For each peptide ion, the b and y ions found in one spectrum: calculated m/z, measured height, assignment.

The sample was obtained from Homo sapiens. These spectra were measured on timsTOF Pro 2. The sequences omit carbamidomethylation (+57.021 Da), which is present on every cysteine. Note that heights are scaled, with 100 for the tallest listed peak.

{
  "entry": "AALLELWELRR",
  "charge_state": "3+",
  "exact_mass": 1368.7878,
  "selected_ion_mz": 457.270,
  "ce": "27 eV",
  "mass": [256.1656, 331.2201, 369.2496, 380.2166, 436.7587, 444.3041, 498.2922, 501.2800, 557.8220, 573.3467, 614.3641, 649.8826, 759.4260, 872.5101, 1001.5527, 1114.6367, 1227.7208],
  "h": [13, 9, 9, 18, 18, 5, 11, 40, 100, 18, 67, 22, 12, 14, 15, 6, 6],
  "label": ["b(3)", "y(2)", "b(4)", "y(5)^2+", "y(6)^2+", "y(3)", "b(5)", "y(7)^2+", "y(8)^2+", "y(4)", "y(9)^2+", "y(10)^2+", "y(5)", "y(6)", "y(7)", "y(8)", "y(9)"]
}

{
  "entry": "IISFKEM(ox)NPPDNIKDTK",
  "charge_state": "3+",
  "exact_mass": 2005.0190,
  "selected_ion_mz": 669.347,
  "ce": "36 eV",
  "mass": [248.1605, 538.7759, 571.2960, 587.3022, 589.3708, 644.8137, 644.8157, 718.4094, 718.4134, 846.9167, 890.4327, 930.4641, 930.4891, 946.9747, 1076.5444],
  "h": [59, 59, 48, 65, 72, 59, 63, 67, 100, 47, 70, 62, 23, 69, 39],
  "label": ["y(2)", "b(9)^2+", "y(10)^2+", "b(10)^2+", "b(5)", "y(11)^2+", "b(11)^2+", "y(6)", "b(6)", "y(14)^2+", "y(15)^2+", "b(16)^2+", "y(8)", "y(16)^2+", "b(9)"]
}

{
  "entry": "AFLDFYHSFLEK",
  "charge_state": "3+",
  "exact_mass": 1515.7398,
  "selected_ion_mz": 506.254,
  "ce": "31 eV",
  "mass": [389.2395, 462.2347, 535.7689, 536.3079, 593.2824, 594.2922, 623.3399, 649.8244, 723.3586, 760.3988, 894.4145, 923.4622, 1070.5305, 1185.5575],
  "h": [83, 49, 42, 48, 89, 58, 100, 79, 41, 42, 19, 86, 29, 35],
  "label": ["y(3)", "y(7)^2+", "y(8)^2+", "y(4)", "y(9)^2+", "b(5)", "y(5)", "y(10)^2+", "y(11)^2+", "y(6)", "b(7)", "y(7)", "y(8)", "y(9)"]
}

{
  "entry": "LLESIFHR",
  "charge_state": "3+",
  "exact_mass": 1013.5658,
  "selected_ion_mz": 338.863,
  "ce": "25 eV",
  "mass": [312.1779, 459.2463, 572.3303, 659.3624, 788.4050],
  "h": [62, 61, 100, 86, 74],
  "label": ["y(2)", "y(3)", "y(4)", "y(5)", "y(6)"]
}

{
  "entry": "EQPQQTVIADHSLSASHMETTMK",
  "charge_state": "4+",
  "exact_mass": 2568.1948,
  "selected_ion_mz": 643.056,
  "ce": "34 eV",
  "mass": [379.2010, 439.1989, 480.2487, 482.7150, 609.2913, 611.2784, 618.2916, 661.8076, 724.3624, 730.3370, 740.3317, 787.8505, 811.3945, 823.3691, 877.3906, 879.9111, 924.4785, 929.4453, 964.4227, 979.9692, 980.9627, 1035.4598, 1043.9984, 1045.4840, 1108.0277, 1122.4918, 1235.5759, 1322.6079, 1645.7308, 1692.8187],
  "h": [76, 90, 65, 39, 100, 33, 75, 46, 61, 91, 7, 64, 34, 84, 18, 68, 37, 55, 80, 73, 67, 47, 91, 69, 91, 76, 43, 25, 7, 7],
  "label": ["y(3)", "y(7)^2+", "y(4)", "y(8)^2+", "y(5)", "b(5)", "y(11)^2+", "y(12)^2+", "b(13)^2+", "y(13)^2+", "y(6)", "y(14)^2+", "b(7)", "y(15)^2+", "y(7)", "y(16)^2+", "b(8)", "y(17)^2+", "y(8)", "y(18)^2+", "b(18)^2+", "y(9)", "y(19)^2+", "b(19)^2+", "y(20)^2+", "y(10)", "y(11)", "y(12)", "y(15)", "b(16)"]
}

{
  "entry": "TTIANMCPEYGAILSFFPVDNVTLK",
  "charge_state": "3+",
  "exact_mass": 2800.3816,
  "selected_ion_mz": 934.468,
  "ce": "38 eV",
  "mass": [387.2238, 443.2556, 516.7899, 590.3240, 632.3073, 633.8401, 689.3828, 690.3821, 746.9241, 792.3379, 885.5040, 1005.5328, 1032.5724, 1151.0684, 1179.6409, 1181.4966, 1238.5181, 1266.6729, 1309.5552, 1379.7570],
  "h": [64, 54, 64, 61, 37, 28, 11, 5, 32, 25, 100, 49, 36, 33, 20, 71, 26, 32, 35, 21],
  "label": ["b(4)", "y(8)^2+", "y(9)^2+", "y(10)^2+", "b(6)", "y(11)^2+", "y(6)", "y(12)^2+", "y(13)^2+", "b(7)", "y(8)", "y(18)^2+", "y(9)", "y(20)^2+", "y(10)", "b(10)", "b(11)", "y(11)", "b(12)", "y(12)"]
}

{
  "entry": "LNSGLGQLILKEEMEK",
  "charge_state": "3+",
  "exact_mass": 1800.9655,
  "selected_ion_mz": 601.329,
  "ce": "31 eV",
  "mass": [228.1343, 315.1663, 372.1878, 453.7337, 510.2757, 542.2933, 630.8470, 659.3578, 665.2811, 670.3519, 715.8998, 744.4105, 787.9266, 793.3760, 828.4373, 844.9480, 896.5200, 906.4601, 1019.5442, 1430.7924],
  "h": [45, 55, 47, 40, 55, 95, 67, 59, 40, 28, 51, 80, 100, 95, 33, 66, 16, 37, 24, 6],
  "label": ["b(2)", "b(3)", "b(4)", "y(7)^2+", "y(8)^2+", "b(6)", "y(10)^2+", "y(11)^2+", "y(5)", "b(7)", "y(12)^2+", "y(13)^2+", "y(14)^2+", "y(6)", "b(15)^2+", "y(15)^2+", "b(9)", "y(7)", "y(8)", "y(12)"]
}

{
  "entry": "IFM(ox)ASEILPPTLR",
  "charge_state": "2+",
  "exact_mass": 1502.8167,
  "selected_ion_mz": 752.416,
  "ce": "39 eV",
  "mass": [261.1598, 408.1952, 583.3562, 695.3069, 696.4403, 808.3909, 921.4750, 938.5670, 1025.5990, 1096.6361],
  "h": [98, 40, 100, 78, 73, 36, 55, 20, 32, 7],
  "label": ["b(2)", "b(3)", "y(5)", "b(6)", "y(6)", "b(7)", "b(8)", "y(8)", "y(9)", "y(10)"]
}

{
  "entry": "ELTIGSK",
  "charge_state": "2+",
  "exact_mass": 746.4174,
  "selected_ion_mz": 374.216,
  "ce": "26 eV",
  "mass": [243.1339, 291.1663, 404.2504, 505.2980, 601.3192, 618.3821],
  "h": [57, 29, 76, 100, 18, 17],
  "label": ["b(2)", "y(3)", "y(4)", "y(5)", "b(6)", "y(6)"]
}

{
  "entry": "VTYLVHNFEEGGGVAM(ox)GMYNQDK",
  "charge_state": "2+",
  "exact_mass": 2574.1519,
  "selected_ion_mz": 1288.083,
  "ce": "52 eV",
  "mass": [477.2708, 576.3392, 713.3981, 798.3451, 974.5094, 1073.4391, 1103.5520, 1232.5946, 1289.6161],
  "h": [84, 58, 46, 8, 55, 35, 48, 41, 100],
  "label": ["b(4)", "b(5)", "b(6)", "y(6)", "b(8)", "y(9)", "b(9)", "b(10)", "b(11)"]
}

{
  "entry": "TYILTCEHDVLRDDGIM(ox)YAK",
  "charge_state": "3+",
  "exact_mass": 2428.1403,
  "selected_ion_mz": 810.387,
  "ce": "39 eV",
  "mass": [265.1183, 378.2024, 381.2133, 491.2864, 542.7582, 592.3341, 599.3002, 648.8345, 698.3542, 706.3480, 751.3770, 774.8774, 813.3811, 839.3987, 894.9147, 919.4140, 928.4081, 951.4567, 969.9379, 1024.9745, 1026.4799, 1083.0220, 1084.5092, 1133.4932, 1142.0247],
  "h": [31, 35, 25, 65, 37, 13, 26, 43, 4, 49, 17, 52, 18, 31, 24, 37, 19, 29, 85, 31, 100, 52, 55, 22, 20],
  "label": ["b(2)", "b(3)", "y(3)", "b(4)", "y(9)^2+", "b(5)", "y(10)^2+", "y(11)^2+", "y(6)", "y(12)^2+", "b(12)^2+", "y(13)^2+", "y(7)", "y(14)^2+", "b(15)^2+", "y(15)^2+", "y(8)", "b(16)^2+", "y(16)^2+", "b(17)^2+", "y(17)^2+", "y(18)^2+", "y(9)", "b(9)", "b(19)^2+"]
}

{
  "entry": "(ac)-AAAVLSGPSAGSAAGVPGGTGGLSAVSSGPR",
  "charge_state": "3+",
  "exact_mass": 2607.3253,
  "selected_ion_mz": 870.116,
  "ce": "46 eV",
  "mass": [256.1292, 355.1976, 468.2816, 503.2572, 555.3137, 573.2991, 602.3256, 612.3351, 650.3362, 673.3628, 699.8704, 709.3879, 760.3948, 799.4183, 867.4570, 873.4789, 930.5003, 987.5218, 999.0060, 1011.5106, 1027.5167, 1071.0327, 1082.5476, 1088.5695, 1127.5747, 1145.5909, 1153.5848, 1177.1090, 1202.6124, 1210.6062, 1212.6276, 1299.6652, 1398.7335, 1455.7550, 1526.7921],
  "h": [82, 76, 73, 49, 41, 33, 27, 23, 100, 48, 42, 37, 76, 34, 16, 34, 24, 61, 38, 4, 24, 14, 24, 32, 37, 24, 13, 33, 39, 4, 30, 87, 23, 31, 29],
  "label": ["b(3)", "b(4)", "b(5)", "y(5)", "b(6)", "y(13)^2+", "y(6)", "b(7)", "y(15)^2+", "y(7)", "y(16)^2+", "b(8)", "y(8)", "y(19)^2+", "b(10)", "y(9)", "y(10)", "y(11)", "y(24)^2+", "b(12)", "y(25)^2+", "y(26)^2+", "b(13)", "y(12)", "y(27)^2+", "y(13)", "b(14)", "y(28)^2+", "y(14)", "b(15)", "y(29)^2+", "y(15)", "y(16)", "y(17)", "y(18)"]
}

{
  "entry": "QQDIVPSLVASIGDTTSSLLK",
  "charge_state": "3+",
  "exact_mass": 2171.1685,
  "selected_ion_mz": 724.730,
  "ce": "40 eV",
  "mass": [260.1969, 372.1514, 373.2809, 432.7373, 460.3130, 485.2354, 547.3450, 584.3038, 648.3926, 749.4404, 768.3887, 864.4673, 881.4727, 921.4888, 980.5411, 1022.5623, 1034.5729, 1051.5782, 1121.6049, 1138.6102, 1192.6420, 1291.7103],
  "h": [34, 39, 17, 31, 24, 54, 43, 57, 16, 45, 65, 13, 61, 100, 33, 19, 19, 15, 54, 14, 30, 14],
  "label": ["y(2)", "b(3)", "y(3)", "y(8)^2+", "y(4)", "b(4)", "y(5)", "b(5)", "y(6)", "y(7)", "b(7)", "y(8)", "b(8)", "y(9)", "b(9)", "y(20)^2+", "y(10)", "b(10)", "y(11)", "b(11)", "y(12)", "y(13)"]
}

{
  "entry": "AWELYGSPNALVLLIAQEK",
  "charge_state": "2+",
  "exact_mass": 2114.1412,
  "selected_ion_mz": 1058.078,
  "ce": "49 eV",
  "mass": [258.1237, 387.1663, 404.2140, 475.2511, 500.2504, 588.3351, 663.3137, 701.4192, 720.3351, 807.3672, 814.5033, 913.5717, 1018.4629, 1026.6558, 1089.5000, 1301.6525, 1308.7886, 1395.8206, 1452.8420, 1527.8206, 1615.9054],
  "h": [34, 48, 32, 17, 31, 58, 37, 33, 100, 42, 55, 24, 8, 22, 22, 9, 13, 26, 18, 21, 15],
  "label": ["b(2)", "b(3)", "y(3)", "y(4)", "b(4)", "y(5)", "b(5)", "y(6)", "b(6)", "b(7)", "y(7)", "y(8)", "b(9)", "y(9)", "b(10)", "b(12)", "y(12)", "y(13)", "y(14)", "b(14)", "y(15)"]
}